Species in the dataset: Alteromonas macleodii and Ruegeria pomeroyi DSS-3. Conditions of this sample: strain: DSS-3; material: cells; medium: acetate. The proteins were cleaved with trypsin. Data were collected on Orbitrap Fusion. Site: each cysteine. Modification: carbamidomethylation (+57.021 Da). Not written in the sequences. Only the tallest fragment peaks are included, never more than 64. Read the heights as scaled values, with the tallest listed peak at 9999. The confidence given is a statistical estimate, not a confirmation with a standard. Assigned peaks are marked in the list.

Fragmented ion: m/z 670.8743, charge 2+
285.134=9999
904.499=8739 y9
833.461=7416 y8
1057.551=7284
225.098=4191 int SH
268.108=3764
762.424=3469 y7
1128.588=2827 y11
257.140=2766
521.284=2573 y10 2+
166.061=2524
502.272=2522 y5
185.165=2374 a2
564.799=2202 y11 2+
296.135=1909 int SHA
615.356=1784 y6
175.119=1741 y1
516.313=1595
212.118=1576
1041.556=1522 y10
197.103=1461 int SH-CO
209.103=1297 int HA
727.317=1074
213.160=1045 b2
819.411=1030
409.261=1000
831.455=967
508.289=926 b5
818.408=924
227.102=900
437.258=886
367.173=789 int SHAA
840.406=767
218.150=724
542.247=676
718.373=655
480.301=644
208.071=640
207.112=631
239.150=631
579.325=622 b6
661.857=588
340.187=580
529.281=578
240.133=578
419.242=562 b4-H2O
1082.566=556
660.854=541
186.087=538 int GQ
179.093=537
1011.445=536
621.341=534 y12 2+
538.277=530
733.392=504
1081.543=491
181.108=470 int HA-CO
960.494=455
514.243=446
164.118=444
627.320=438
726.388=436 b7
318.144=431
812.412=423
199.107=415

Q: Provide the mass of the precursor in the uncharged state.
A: 1339.734 Da [(m/z − 1.00728) × 2].

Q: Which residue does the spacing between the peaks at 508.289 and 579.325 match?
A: The spacing of 71.036 matches alanine (A), whose residue mass is 71.037.

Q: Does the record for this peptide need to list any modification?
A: No.

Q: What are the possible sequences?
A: VISHAAFLGQAAR (0.99)
Apparently also in the isolation window: FHPELSDGQIAK/2 at m/z 671.34, with y2 218.150; b2 285.134; y5 516.313; y7 718.373; y8 831.455; y9 960.494; y10 1057.551